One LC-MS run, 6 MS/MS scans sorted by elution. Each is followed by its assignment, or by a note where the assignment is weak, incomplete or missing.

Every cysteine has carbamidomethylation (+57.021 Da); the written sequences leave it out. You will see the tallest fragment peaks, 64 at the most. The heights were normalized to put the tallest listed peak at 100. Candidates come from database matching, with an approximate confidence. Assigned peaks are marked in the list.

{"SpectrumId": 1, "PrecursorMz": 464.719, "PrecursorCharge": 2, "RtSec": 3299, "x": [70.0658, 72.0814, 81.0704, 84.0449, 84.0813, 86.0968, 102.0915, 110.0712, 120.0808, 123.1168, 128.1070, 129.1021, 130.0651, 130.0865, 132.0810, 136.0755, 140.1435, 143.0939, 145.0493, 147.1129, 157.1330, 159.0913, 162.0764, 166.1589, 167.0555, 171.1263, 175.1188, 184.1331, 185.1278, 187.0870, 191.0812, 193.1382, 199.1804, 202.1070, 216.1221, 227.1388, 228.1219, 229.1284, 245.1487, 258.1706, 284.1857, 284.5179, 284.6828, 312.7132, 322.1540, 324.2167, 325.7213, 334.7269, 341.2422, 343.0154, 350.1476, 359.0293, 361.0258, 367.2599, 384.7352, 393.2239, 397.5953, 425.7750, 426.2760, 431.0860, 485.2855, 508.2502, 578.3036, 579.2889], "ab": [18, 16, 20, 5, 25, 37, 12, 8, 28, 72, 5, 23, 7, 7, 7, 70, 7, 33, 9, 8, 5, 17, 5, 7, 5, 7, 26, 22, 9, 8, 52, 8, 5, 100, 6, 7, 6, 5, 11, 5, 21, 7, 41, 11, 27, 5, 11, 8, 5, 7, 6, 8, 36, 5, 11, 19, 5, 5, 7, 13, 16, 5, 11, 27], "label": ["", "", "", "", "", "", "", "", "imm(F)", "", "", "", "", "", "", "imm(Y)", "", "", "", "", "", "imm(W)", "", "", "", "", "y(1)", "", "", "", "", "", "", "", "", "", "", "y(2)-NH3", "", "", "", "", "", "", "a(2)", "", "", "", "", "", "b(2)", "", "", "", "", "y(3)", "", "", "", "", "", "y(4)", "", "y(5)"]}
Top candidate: YWAN[+0.9840]FAR
Match confidence: low, 55%

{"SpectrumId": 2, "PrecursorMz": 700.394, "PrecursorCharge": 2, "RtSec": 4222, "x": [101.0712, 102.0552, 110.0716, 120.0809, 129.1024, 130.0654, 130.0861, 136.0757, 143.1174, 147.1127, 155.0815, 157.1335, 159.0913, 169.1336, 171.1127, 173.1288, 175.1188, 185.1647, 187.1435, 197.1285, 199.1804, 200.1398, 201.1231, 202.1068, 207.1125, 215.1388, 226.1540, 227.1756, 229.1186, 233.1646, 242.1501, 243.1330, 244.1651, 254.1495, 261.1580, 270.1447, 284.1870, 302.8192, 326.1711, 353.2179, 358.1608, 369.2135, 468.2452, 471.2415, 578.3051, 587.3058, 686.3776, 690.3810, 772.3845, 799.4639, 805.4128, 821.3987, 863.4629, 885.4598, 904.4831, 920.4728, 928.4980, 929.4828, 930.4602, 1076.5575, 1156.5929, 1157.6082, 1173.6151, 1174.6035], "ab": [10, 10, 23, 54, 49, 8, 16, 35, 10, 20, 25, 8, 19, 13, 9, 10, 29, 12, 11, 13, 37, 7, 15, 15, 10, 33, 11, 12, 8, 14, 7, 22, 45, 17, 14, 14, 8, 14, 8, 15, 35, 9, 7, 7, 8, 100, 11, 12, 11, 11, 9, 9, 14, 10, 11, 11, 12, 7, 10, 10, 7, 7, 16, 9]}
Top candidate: no confident match

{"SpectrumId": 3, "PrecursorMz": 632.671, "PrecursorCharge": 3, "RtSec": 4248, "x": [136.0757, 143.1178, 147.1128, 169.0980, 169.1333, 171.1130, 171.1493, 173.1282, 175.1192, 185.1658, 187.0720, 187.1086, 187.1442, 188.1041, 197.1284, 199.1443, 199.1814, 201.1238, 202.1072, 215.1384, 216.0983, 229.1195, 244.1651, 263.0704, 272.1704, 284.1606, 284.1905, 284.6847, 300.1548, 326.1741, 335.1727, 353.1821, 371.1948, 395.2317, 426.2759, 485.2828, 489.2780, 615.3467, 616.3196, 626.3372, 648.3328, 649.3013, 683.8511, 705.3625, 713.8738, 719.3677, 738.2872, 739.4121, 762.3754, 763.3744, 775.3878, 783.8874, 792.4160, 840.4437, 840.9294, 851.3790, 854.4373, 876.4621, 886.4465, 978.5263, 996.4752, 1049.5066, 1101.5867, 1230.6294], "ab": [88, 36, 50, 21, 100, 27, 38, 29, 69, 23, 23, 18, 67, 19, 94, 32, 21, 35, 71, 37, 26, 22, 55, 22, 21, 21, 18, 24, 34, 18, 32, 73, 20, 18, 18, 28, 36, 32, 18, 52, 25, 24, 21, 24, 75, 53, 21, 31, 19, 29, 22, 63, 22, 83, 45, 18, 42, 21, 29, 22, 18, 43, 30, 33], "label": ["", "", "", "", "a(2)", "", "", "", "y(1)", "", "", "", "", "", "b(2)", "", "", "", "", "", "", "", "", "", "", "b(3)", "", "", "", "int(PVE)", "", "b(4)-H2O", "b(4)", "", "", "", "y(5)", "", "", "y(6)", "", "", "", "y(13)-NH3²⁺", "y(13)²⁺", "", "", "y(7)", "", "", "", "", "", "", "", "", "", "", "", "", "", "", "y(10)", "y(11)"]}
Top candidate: [+26.0157]-VASSVPVENFTIHGGLSR
Match confidence: fairly high, 85%
Backbone bonds with an ion: 10 of 17 | From protein: 2-oxoglutarate dehydrogenase complex component E1 (Ogdh, Q60597) | Position in protein: 620-637 | Taxon: Mus musculus

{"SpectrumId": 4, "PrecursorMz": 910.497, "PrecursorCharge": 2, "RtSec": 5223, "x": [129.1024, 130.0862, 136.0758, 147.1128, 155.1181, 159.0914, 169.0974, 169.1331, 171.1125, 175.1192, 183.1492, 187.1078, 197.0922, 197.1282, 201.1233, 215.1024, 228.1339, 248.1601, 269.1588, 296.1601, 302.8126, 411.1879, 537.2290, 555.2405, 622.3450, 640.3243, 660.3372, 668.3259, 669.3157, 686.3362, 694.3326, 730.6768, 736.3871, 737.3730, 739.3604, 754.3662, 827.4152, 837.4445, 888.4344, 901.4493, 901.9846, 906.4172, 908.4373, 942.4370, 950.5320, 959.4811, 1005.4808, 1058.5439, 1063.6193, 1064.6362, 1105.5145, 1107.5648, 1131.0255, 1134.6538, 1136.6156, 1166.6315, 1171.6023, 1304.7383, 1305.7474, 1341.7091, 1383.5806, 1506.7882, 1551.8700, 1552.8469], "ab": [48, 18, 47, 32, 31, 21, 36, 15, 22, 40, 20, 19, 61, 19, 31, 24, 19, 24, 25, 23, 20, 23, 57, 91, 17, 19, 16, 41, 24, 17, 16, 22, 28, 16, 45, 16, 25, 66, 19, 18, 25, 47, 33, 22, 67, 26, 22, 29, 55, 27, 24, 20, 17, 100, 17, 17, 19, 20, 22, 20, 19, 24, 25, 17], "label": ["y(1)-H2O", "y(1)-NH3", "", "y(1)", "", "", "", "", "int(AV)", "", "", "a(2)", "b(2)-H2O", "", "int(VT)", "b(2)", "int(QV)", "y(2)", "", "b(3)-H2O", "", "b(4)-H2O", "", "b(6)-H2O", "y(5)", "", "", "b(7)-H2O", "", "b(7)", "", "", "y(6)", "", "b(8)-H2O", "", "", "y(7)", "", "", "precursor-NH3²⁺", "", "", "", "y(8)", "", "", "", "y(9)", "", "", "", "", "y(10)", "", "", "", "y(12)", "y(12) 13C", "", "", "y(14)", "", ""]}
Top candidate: [+42.0106]-TAVDSGIALLTNFQVTK
Match confidence: low, 55%

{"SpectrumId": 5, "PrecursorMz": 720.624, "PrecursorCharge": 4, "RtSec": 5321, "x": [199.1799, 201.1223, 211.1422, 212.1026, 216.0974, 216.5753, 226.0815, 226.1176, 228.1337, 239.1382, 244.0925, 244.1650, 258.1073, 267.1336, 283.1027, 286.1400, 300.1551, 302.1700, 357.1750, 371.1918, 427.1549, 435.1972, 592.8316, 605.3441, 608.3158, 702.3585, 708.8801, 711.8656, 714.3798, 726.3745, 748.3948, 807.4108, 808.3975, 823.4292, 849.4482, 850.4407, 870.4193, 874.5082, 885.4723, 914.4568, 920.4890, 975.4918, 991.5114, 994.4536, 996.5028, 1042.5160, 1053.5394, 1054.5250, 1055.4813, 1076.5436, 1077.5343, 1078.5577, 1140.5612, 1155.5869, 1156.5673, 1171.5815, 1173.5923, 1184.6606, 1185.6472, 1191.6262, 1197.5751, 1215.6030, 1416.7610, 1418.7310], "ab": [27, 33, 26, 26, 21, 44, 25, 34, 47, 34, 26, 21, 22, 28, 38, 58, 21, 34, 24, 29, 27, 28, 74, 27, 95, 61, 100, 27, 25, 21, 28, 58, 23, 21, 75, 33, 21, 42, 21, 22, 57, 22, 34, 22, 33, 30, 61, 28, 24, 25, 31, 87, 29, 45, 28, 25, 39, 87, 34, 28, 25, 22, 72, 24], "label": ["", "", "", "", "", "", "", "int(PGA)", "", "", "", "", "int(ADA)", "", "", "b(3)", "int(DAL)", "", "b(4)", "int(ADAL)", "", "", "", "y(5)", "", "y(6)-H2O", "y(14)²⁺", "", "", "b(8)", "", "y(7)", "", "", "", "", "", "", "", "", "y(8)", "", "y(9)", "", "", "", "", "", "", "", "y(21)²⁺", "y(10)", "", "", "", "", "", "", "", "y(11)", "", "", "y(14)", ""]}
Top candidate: VADALANAAGH[+15.9949]LDDLPGALSALSDLHAHK
Match confidence: very low, 35%

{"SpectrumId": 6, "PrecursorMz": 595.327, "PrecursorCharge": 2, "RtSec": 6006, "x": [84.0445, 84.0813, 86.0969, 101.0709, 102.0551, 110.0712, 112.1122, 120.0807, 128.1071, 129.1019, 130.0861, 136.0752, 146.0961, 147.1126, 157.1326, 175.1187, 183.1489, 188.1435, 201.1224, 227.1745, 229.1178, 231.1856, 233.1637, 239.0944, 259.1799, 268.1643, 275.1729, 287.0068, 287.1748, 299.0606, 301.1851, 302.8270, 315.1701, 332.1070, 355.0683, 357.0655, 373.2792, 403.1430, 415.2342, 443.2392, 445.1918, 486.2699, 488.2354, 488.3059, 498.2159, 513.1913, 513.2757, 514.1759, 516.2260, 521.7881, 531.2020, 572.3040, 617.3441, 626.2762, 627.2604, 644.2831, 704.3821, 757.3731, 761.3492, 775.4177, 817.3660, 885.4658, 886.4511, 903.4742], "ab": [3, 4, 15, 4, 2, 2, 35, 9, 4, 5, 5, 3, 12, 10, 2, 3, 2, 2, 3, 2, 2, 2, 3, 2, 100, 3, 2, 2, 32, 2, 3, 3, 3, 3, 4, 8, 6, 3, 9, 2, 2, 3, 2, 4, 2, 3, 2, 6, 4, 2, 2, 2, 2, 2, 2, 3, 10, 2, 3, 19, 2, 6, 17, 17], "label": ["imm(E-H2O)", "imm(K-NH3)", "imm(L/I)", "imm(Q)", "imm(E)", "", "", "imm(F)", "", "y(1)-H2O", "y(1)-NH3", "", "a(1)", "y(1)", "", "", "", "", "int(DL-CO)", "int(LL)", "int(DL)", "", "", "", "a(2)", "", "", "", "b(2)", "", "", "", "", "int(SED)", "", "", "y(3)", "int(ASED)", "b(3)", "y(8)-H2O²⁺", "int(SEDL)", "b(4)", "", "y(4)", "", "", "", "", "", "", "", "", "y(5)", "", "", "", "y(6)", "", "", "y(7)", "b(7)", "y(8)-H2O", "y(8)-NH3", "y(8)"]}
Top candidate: [+26.0157]-FLQASEDLLK
Match confidence: medium, 65%

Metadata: The origin of the sample is Mus musculus. Conditions of this sample: strain: C57BL/6; material: jejunum enterocytes. Protease for the digest: trypsin. Method used for fragmentation: HCD.